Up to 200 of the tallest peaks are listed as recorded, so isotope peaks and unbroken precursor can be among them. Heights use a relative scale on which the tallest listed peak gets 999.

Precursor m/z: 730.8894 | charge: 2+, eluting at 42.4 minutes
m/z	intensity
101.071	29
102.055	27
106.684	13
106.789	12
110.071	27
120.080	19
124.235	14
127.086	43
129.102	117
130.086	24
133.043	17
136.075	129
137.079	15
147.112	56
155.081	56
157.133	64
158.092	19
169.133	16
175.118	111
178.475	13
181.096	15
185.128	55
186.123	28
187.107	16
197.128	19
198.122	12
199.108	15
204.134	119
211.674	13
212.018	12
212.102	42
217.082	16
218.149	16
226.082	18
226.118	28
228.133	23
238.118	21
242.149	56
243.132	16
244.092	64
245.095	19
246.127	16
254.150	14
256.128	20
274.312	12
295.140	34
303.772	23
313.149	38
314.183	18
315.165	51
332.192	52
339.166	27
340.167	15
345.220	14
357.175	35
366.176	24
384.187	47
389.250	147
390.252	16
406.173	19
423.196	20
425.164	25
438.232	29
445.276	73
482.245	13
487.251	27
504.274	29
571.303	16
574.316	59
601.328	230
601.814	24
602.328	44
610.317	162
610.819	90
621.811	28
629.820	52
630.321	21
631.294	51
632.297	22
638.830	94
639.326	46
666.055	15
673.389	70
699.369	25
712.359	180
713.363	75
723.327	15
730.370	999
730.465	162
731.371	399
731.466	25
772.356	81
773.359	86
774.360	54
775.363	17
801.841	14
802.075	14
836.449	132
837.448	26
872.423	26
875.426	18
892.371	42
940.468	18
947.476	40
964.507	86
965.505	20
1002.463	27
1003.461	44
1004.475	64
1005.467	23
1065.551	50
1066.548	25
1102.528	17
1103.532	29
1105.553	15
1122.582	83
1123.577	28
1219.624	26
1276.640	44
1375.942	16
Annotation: y1 +K 147.112, y2 +G 204.134, y3 +Q 332.192, y4 +L 445.276, y5 +E 574.316, y6 +V 673.389, y7 +Y 836.449, y8 +Q 964.507, y9 +T 1065.551, y10 +G 1122.582, y11 +P 1219.624, y11++ 610.317, y12 +G 1276.640, y12++ 638.830, b2 +LA 185.128, b3 +G 242.149, y1-H2O 129.102, y1-NH3 130.086, y2-H2O 186.123, y2-NH3 187.107, y3-H2O 314.183, y3-NH3 315.165, y8-NH3 947.476, y10-NH3 1105.553, y12-H2O++ 629.820, a2 157.133, int GPG 212.102, int AGP 226.118, int PGT-H2O 238.118, int PGT 256.128, int GPGT 313.149, int PGTQ 384.187, immonium Q 101.071, immonium E 102.055, immonium Y 136.075, immonium Y M+1 137.079, y11++ M+1 610.819, y12-H2O++ M+1 630.321, y12++ M+1 639.326, y7 M+1 837.448, y8 M+1 965.505, y9 M+1 1066.548, y10 M+1 1123.577
Peptide candidates:
1) LAGPGTQYVELQGK (0.99)
Chemical formula: C65H105N17O21
Error: -1.9 ppm
Matched intensity: 36%
Bond coverage: 12 of 13
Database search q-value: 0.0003
Order not fixed by the main ion series: L1-A2

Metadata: Sample organism: Actinia fragacea. Conditions of this sample: material: nematocysts; extract: SDT buffer protein extract, trypsin digest. Proteins were subjected to digestion with trypsin. Acquisition was done on Q Exactive HF.